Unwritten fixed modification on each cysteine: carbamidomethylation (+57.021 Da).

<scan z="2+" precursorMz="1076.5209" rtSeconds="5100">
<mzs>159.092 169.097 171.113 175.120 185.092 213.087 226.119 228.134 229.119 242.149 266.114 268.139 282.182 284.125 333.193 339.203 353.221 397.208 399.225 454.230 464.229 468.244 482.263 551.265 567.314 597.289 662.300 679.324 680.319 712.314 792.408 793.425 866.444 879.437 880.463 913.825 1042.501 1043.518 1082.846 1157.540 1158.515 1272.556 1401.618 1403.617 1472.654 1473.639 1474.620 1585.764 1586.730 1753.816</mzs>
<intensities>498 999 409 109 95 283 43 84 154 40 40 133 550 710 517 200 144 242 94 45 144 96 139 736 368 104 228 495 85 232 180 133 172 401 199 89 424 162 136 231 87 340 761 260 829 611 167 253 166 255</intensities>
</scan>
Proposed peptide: GIIDPALAEDDYSLQSMWK (very high)
Molecular formula: C96H146N22O32S
Monoisotopic mass: 2151.0194 Da
Backbone bonds with an ion: 14 of 18
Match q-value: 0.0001
Order not fixed by the main ion series: G1-I2, I3-D4, P5-A6, W18-K19
Fragment assignments:
333.193 y2
464.229 y3
551.265 y4
679.324 y5
792.408 y6
879.437 y7
1042.501 y8
1157.540 y9
1272.556 y10
1401.618 y11
1472.654 y12
1753.816 y15
171.113 b2
399.225 b4
567.314 b6
662.300 y5-17
169.097 internal PA
185.092 internal DP-28
213.087 internal DP
229.119 internal ID
242.149 internal LQ
282.182 internal PAL
284.125 internal DPA
353.221 internal PALA
397.208 internal IDPA
482.263 internal PALAE
597.289 internal PALAED
159.092 imm W

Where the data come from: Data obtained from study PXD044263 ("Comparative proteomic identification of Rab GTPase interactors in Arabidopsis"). The sample was obtained from Arabidopsis thaliana. Experimental condition: strain: Col-0; material: roots; treatment: naphthyl acetic acid; dose: 5 µM; time: 3 days after treatment (17 days growth); medium: 0.3x Murashige and Skoog, 1% sucrose, liquid; extract: anti-GFP co-immunoprecipitation of crosslinked microsomes. Protein cleavage by trypsin. The instrument in this experiment was Q Exactive.